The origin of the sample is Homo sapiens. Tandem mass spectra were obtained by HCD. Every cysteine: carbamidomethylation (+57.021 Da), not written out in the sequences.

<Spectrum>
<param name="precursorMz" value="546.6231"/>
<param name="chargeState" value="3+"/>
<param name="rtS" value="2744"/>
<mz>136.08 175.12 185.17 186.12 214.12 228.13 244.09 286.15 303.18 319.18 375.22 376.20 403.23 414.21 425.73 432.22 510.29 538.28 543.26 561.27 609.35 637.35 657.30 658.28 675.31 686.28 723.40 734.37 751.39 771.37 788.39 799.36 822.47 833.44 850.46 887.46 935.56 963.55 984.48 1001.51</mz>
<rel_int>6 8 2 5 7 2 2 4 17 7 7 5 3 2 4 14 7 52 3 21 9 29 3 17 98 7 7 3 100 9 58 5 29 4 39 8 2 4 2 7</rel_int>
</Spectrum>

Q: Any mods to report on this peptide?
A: Nope.

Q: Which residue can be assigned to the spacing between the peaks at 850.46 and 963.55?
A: Gap: 113.09 | Match: leucine or isoleucine (L/I) | Residue mass: 113.08

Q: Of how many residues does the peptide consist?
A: The peptide is 13 residues long.

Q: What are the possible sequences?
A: RAFYVNVLNEEQR - 0.99

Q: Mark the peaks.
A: 136.08 -> imm Y, 175.12 -> y1, 186.12 -> int. VN-CO, 214.12 -> int. VN, 228.13 -> int. LN, 244.09 -> int. NE, 286.15 -> y2-NH3, 303.18 -> y2, 319.18 -> b5^2, 375.22 -> b3, 376.20 -> b6^2, 414.21 -> y3-H2O, 425.73 -> b7^2, 432.22 -> y3, 510.29 -> a4, 538.28 -> b4, 543.26 -> y4-H2O, 561.27 -> y4, 609.35 -> a5, 637.35 -> b5, 657.30 -> y5-H2O, 658.28 -> y5-NH3, 675.31 -> y5, 723.40 -> a6, 734.37 -> b6-NH3, 751.39 -> b6, 771.37 -> y6-NH3, 788.39 -> y6, 822.47 -> a7, 833.44 -> b7-NH3, 850.46 -> b7, 887.46 -> y7, 935.56 -> a8, 963.55 -> b8, 984.48 -> y8-NH3, 1001.51 -> y8

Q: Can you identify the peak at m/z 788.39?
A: m/z 788.39 is identified as y6, representing the last 6 residues (LNEEQR), charge 1+.

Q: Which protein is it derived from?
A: Catalase (CAT, P04040), residues 444 to 456.

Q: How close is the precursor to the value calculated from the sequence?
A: Using the theoretical m/z of 546.6180, one obtains an error of +9.3 ppm.